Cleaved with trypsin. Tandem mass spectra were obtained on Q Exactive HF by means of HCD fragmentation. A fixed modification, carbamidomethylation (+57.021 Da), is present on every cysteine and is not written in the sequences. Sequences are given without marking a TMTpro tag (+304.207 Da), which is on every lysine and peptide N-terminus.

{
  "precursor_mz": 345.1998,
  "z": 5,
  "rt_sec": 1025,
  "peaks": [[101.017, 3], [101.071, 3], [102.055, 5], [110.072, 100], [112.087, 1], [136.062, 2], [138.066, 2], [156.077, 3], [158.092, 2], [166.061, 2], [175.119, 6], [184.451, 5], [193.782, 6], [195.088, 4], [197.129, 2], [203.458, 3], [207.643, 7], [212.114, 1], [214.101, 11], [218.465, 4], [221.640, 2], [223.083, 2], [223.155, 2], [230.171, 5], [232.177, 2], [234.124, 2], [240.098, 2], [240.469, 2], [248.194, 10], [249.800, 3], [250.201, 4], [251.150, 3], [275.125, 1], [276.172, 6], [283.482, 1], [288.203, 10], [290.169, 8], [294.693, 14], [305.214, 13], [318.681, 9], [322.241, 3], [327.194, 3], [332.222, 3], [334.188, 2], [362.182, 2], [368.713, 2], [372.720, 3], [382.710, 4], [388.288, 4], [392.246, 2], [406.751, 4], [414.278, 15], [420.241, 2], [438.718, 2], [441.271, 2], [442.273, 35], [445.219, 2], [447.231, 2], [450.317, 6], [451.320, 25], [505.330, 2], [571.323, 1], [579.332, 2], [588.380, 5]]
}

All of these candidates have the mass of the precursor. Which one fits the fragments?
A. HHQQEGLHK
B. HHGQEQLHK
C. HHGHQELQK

B, i.e. HHGQEQLHK. How many b and y ions does each candidate match? 8 for A, 11 for B and 7 for C.

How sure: 99%
Fragment assignments:
101.071	imm Q
102.055	imm E
110.072	imm H
193.782	b2^3
195.088	internal-HG
221.640	b1^2
223.155	internal-LH-CO
251.150	internal-LH
290.169	b2^2
294.693	y2^2
305.214	whole tag
318.681	b3^2
382.710	b4^2
406.751	y4-NH3^2
414.278	a1
438.718	b5-NH3^2
442.273	b1
447.231	b5^2
451.320	y1
579.332	b2
588.380	y2